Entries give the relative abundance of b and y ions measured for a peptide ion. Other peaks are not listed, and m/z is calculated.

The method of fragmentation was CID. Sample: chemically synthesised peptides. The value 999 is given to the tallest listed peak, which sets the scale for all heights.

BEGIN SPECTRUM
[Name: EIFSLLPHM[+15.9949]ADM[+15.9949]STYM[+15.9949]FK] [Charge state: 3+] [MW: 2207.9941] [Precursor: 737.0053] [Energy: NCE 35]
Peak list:
(243.134,30) "b2",
(390.202,10) "b3",
(441.217,90) "y3",
(590.318,30) "b5",
(604.280,60) "y4",
(703.403,70) "b6",
(705.328,90) "y5",
(709.328,50) "b12++",
(753.807,999) "y12++",
(792.360,40) "y6",
(803.368,20) "b14++",
(810.349,749) "y13++",
(866.891,200) "y14++",
(884.900,10) "b15++",
(910.407,280) "y15++",
(939.395,30) "y7",
(983.941,589) "y16++"
END SPECTRUM

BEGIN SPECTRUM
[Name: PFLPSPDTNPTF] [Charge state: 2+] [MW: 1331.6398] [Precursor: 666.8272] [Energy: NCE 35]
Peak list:
(245.128,300) "b2",
(267.134,114) "y2",
(358.213,813) "b3",
(364.187,485) "y3",
(455.265,57) "b4",
(478.230,214) "y4",
(542.297,827) "b5",
(579.277,86) "y5",
(639.350,428) "b6",
(694.304,71) "y6",
(754.377,114) "b7",
(791.357,799) "y7",
(855.425,257) "b8",
(878.389,29) "y8",
(969.468,599) "b9",
(975.442,999) "y9",
(1066.520,14) "b10",
(1167.568,128) "b11"
END SPECTRUM

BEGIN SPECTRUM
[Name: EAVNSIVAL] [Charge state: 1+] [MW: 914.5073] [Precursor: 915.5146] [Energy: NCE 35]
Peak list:
(300.155,40) "b3",
(414.198,120) "b4",
(501.230,40) "b5",
(502.324,10) "y5",
(614.314,639) "b6",
(616.366,50) "y6",
(713.383,939) "b7",
(715.435,70) "y7",
(784.420,999) "b8"
END SPECTRUM

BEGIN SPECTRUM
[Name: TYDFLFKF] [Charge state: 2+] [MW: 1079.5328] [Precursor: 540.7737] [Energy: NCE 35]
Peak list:
(166.086,170) "y1",
(265.118,270) "b2",
(294.181,200) "y2",
(380.145,180) "b3",
(408.718,20) "y6++",
(441.250,260) "y3",
(458.234,100) "b7++",
(490.250,20) "y7++",
(527.214,80) "b4",
(554.334,110) "y4",
(640.298,170) "b5",
(701.402,180) "y5",
(787.366,400) "b6",
(816.429,999) "y6",
(915.461,450) "b7",
(979.492,20) "y7"
END SPECTRUM

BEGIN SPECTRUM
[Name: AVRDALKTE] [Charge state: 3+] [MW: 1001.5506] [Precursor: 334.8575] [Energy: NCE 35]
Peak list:
(148.060,20) "y1",
(164.111,10) "b3++",
(171.113,120) "b2",
(221.624,160) "b4++",
(245.647,110) "y4++",
(249.108,50) "y2",
(257.143,220) "b5++",
(281.166,40) "y5++",
(313.685,140) "b6++",
(327.214,30) "b3",
(377.203,340) "y3",
(377.732,80) "b7++",
(416.730,999) "y7++",
(428.256,80) "b8++",
(442.241,60) "b4",
(466.264,500) "y8++",
(490.287,280) "y4",
(513.278,110) "b5",
(561.324,70) "y5",
(626.362,10) "b6"
END SPECTRUM